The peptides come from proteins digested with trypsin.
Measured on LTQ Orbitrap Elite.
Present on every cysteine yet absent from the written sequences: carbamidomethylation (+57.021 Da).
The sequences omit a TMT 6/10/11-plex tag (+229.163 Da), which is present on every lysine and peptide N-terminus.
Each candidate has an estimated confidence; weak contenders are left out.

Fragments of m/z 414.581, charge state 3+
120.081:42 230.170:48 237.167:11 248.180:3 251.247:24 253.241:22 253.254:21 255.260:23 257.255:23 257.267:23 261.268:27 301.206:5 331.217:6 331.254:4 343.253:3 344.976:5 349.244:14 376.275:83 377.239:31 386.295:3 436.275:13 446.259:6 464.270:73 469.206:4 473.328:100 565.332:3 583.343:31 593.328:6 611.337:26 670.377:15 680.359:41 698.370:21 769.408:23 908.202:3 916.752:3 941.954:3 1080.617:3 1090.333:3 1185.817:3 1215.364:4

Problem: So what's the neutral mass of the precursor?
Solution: That works out to 1240.721 Da: (m/z − 1.00728) × 3.

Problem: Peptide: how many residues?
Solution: The peptide has 7 residues.

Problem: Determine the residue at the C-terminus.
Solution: Residue: lysine (K).

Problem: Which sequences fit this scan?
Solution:
* FSFSAPK: 99%

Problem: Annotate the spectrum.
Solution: {"F immonium": 120.081, "tag ion": 230.170, "y2++": 237.167, "a1+": 349.244, "y1+": 376.275, "b1+": 377.239, "a2+": 436.275, "b2-H2O+": 446.259, "b2+": 464.270, "y2+": 473.328, "a3+": 583.343, "b3-H2O+": 593.328, "b3+": 611.337, "a4+": 670.377, "b4-H2O+": 680.359, "b4+": 698.370, "b5+": 769.408}

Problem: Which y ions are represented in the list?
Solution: y1 and y2.

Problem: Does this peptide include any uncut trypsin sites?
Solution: None were missed.